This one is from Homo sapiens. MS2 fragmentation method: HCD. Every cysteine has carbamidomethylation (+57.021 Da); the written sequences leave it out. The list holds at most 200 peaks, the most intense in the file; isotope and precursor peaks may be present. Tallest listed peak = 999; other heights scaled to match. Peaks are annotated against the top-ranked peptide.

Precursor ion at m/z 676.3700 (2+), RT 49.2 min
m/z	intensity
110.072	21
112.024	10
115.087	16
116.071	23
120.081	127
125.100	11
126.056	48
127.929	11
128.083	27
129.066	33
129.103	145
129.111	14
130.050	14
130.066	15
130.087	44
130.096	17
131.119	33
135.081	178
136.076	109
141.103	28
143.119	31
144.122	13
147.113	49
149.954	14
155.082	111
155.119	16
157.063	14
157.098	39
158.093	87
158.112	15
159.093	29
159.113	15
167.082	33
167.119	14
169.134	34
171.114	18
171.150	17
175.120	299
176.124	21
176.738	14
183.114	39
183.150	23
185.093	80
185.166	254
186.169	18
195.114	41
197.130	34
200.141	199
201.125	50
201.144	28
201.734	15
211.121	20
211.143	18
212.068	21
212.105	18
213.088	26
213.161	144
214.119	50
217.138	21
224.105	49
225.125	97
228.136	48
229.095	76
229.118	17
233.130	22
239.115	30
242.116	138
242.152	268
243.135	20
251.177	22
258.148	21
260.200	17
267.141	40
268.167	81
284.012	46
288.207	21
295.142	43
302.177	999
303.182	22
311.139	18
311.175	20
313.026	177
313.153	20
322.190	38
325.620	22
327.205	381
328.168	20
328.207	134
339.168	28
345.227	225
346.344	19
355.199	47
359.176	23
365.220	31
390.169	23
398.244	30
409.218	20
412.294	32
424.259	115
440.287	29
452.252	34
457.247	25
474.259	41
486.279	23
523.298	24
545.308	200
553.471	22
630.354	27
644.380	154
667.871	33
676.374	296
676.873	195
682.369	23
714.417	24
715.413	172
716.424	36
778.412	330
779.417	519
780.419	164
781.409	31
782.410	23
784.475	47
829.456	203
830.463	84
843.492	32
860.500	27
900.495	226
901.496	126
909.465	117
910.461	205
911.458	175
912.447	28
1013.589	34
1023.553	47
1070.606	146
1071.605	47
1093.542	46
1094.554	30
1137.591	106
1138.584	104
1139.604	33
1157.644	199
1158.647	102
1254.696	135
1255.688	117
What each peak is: 158.09: y(1)-NH3, 167.12: a(2), 175.12: y(1), 176.12: y(1) M+1, 195.11: b(2), 224.11: internal PSG-H2O, 242.12: internal PSG, 242.15: internal GLA, 258.15: internal SGL, 288.21: y(2), 311.18: a(4), 339.17: b(4), 345.23: y(3), 355.20: internal PSGL, 424.26: a(5), 452.25: b(5), 457.25: y(4)-NH3, 523.30: b(6), 545.31: y(5), 644.38: y(6), 667.87: parent-NH3^2, 676.37: parent^2, 676.87: parent^2 M+1, 715.41: y(7), 829.46: y(8), 830.46: y(8) M+1, 900.50: y(9), 901.50: y(9) M+1, 1013.59: y(10), 1070.61: y(11), 1071.61: y(11) M+1, 1139.60: y(12)-H2O, 1157.64: y(12), 1158.65: y(12) M+1, 1254.70: y(13), 1255.69: y(13) M+1
Peptide call: PPSGLANAVAEGIR [very high]
Molecular formula: C58H98N18O19 | Precursor error: -0.1 ppm | Share of listed intensity explained: 35% | From protein: Hepatitis A virus cellular receptor 2 (HAVCR2, Q8TDQ0) | Observed mass: 1350.725 Da | Residues the ladder does not order: A10-E11